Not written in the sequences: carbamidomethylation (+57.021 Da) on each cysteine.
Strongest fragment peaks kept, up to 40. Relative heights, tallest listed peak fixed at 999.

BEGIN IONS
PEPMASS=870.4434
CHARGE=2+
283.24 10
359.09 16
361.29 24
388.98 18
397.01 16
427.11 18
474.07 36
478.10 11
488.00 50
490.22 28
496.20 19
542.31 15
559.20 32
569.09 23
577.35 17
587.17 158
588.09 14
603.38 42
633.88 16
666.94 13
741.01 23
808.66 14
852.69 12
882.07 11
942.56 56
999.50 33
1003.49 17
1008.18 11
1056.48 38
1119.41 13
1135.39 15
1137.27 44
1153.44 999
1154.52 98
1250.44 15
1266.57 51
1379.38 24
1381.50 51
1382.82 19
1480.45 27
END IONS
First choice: CVVDLPGGPLEIEWR
Conf.: near certain
Mods: only the fixed ones; Precursor mass error: +0.6 ppm; Share of listed intensity explained: 83%; Backbone bonds with an ion: 10 of 14; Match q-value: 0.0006; Residues whose order the peaks leave open: C1-V2, P9-E11, W14-R15
Fragment assignments: 361.29 y2 | 490.22 y3 | 603.38 y4 | 942.56 y7 | 999.50 y8 | 1056.48 y9 | 1153.44 y10 | 1266.57 y11 | 1381.50 y12 | 1480.45 y13 | 474.07 b4 | 587.17 b5 | 1137.27 b11 | 1379.38 b13 | 569.09 b5-H2O | 559.20 a5 | 588.09 b5 isotope | 1154.52 y10 isotope

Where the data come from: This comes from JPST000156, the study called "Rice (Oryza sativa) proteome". The sample originates from Oryza sativa. Sample details: material: undifferentiated cultured cells; extract: tryptic digest. Digestion: trypsin. Note that the instrument was LTQ Orbitrap. Fragment m/z values are accurate only to about 0.5.